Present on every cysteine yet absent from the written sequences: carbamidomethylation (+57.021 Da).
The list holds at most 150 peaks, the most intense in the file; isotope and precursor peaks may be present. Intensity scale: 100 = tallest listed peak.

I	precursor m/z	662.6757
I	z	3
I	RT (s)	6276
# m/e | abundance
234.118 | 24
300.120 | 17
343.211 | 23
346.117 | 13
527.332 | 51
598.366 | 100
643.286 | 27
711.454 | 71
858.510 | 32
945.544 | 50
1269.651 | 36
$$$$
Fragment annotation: 343.211: y3 | 527.332: y5 | 598.366: y6 | 711.454: y7 | 858.510: y8 | 945.544: y9 | 643.286: b5 | 300.120: internal PSD
Peptide matches:
#1 NFFAYPSDVSFLAAIAPR, probability 0.90
Mods: none | Formula: C95H136N22O25 | Precursor error: +0.3 ppm | Share of listed intensity explained: 83% | Bond coverage: 7 of 17 | Taxon: Sordaria macrospora | Precursor neutral mass: 1985.005 Da | Order not fixed by the main ion series: N1-Y5, P6-V9, A14-I15, A16-R18

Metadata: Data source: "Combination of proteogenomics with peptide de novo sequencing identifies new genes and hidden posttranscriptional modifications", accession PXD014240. Species: Sordaria macrospora. Conditions of this sample: strain: R19027 (wild type); genotype: wild type; genome: PRJNA391581; material: mycelium; time: 7 days; medium: BMM liquid medium; method: trypsin digestion, pH 8. enzyme=trypsin.